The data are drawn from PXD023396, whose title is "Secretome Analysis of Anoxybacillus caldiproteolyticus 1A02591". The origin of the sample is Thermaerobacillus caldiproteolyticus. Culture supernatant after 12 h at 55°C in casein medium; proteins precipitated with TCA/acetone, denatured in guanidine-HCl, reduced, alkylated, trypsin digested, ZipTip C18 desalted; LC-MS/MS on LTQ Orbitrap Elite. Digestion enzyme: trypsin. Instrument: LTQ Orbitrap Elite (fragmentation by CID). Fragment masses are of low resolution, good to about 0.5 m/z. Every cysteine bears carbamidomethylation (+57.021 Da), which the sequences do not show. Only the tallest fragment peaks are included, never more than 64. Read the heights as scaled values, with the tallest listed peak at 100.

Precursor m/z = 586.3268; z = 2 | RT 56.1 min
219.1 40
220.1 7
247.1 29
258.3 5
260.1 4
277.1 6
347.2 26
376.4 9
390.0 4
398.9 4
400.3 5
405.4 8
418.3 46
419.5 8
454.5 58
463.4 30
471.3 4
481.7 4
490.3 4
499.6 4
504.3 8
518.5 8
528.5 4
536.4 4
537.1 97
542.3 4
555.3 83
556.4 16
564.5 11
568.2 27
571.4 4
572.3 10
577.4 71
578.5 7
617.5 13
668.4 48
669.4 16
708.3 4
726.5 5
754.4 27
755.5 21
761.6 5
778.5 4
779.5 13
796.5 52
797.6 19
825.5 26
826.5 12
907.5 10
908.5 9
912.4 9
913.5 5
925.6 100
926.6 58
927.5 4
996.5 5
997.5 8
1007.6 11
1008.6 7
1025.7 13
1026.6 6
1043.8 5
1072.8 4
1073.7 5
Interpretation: VFEQLHASLK (high)
Chemical formula: C54H86N14O15
Calculated monoisotopic mass: 1170.6397 Da
Mass error: -0.6 ppm
Backbone bonds with an ion: 9 of 9
Protein: Voltage-dependent potassium channel beta subunit (HNR31_002910, A0A7W0BZZ3)
Protein positions: 99-108
Protein's organism: Thermaerobacillus caldiproteolyticus
Termini: one end was not made by the enzyme
Order taken from the database: none
Fragment annotation:
219.1 → a2
247.1 → b2
260.1 → y2
347.2 → y3
376.4 → b3
398.9 → y7 2+
400.3 → y4-H2O
418.3 → y4
419.5 → y4 isotope
454.5 → y8-H2O 2+
463.4 → y8 2+
504.3 → b4
537.1 → y9 2+
555.3 → y5
556.4 → y5 isotope
577.4 → precursor-H2O 2+
617.5 → b5
668.4 → y6
669.4 → y6 isotope
726.5 → a6
754.4 → b6
778.5 → y7-H2O
779.5 → y7-NH3
796.5 → y7
797.6 → y7 isotope
825.5 → b7
826.5 → b7 isotope
907.5 → y8-H2O
912.4 → b8
913.5 → b8 isotope
925.6 → y8
926.6 → y8 isotope
1007.6 → b9-H2O
1025.7 → b9
1026.6 → b9 isotope
1072.8 → y9